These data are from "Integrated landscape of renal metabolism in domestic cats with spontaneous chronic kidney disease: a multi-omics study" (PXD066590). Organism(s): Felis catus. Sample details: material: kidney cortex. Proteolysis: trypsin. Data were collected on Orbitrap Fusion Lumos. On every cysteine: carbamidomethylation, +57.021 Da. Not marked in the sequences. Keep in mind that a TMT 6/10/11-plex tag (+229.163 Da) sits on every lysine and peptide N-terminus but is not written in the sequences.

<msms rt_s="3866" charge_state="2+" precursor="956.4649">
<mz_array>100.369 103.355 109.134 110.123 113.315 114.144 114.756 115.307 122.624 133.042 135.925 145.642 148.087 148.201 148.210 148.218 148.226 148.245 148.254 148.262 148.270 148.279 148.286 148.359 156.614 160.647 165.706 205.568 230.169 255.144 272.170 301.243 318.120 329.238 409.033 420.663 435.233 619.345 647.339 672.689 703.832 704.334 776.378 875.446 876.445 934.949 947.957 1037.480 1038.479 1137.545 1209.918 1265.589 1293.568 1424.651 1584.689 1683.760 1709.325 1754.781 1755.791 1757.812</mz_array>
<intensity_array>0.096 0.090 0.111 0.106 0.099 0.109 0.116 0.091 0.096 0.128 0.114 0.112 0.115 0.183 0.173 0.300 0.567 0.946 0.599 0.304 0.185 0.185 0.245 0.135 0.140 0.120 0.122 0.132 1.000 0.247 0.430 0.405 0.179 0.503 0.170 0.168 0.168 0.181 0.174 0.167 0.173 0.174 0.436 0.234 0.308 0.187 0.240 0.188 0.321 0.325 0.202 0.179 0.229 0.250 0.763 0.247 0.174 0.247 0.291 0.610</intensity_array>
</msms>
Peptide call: VCGTEVGCSNIAYPR
Posterior probability: 99%
Other candidates: -
Mass error: -1.5 ppm | Bond coverage: 7 of 14 | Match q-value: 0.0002 | Observed mass: 1910.915 Da
Labelled peaks:
133.042: immonium C(cam)
230.169: cleaved tag
255.144: y2-NH3+
272.170: y2+
301.243: a1+
329.238: b1+
435.233: y3+
619.345: a4+
647.339: b4+
776.378: b5+
875.446: b6+
947.957: precursor-NH3++
1037.480: y9+
1265.589: y11+
1293.568: b10+